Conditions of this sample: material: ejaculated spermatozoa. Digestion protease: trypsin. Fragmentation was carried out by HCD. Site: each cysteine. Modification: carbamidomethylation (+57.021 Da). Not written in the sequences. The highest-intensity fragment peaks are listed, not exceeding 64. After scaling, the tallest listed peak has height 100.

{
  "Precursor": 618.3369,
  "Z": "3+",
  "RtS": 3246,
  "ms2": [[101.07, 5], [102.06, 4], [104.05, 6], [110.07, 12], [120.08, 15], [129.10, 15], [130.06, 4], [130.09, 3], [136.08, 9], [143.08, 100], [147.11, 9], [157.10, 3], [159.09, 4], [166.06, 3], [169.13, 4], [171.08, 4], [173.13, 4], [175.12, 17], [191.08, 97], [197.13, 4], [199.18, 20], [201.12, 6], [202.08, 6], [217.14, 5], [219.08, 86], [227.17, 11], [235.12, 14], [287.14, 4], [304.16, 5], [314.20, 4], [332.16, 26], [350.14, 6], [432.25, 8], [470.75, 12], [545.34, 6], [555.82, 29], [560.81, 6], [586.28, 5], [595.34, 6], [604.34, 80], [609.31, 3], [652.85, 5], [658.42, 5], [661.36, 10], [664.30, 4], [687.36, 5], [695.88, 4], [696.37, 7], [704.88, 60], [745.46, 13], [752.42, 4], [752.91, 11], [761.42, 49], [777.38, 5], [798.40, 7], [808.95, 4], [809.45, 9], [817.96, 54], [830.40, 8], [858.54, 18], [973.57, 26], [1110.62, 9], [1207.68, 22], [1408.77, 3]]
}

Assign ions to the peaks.
175.12 is y1 +R, 304.16 is y2 +E, 432.25 is y3 +K, 545.34 is y4 +L, 658.42 is y5 +L, 745.46 is y6 +S, 858.54 is y7 +L, 973.57 is y8 +D, 1110.62 is y9 +H, 555.82 is y9++, 1207.68 is y10 +P, 604.34 is y10++, 661.36 is y11++ +N, 704.88 is y12++ +S, 761.42 is y13++ +L, 817.96 is y14++ +L, 219.08 is b2 +SM, 332.16 is b3 +L, 595.34 is y10-H2O++, 652.85 is y11-NH3++, 695.88 is y12-H2O++, 696.37 is y12-NH3++, 752.42 is y13-H2O++, 752.91 is y13-NH3++, 808.95 is y14-H2O++, 809.45 is y14-NH3++, 191.08 is a2, 173.13 is int. LS-CO, 199.18 is int. LL-CO, 201.12 is int. LS, 202.08 is int. SN, 227.17 is int. LL, 235.12 is int. PH, 314.20 is int. LLS, 350.14 is int. PHD, 102.06 is E immonium, 104.05 is M immonium, 110.07 is H immonium

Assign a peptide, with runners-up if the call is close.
{"SMLLSNPHDLSLLKER": 0.99}

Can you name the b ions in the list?
b2 and b3.

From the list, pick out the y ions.
y1, y2, y3, y4, y5, y6, y7, y8, y9, y10, y11, y12, y13 and y14.

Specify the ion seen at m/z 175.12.
m/z 175.12 is labelled y1, which refers to the last residue (R), charge 1+.

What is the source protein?
Protein DDI1 homolog 1 (DDI1, Q8WTU0), residues 148 to 163.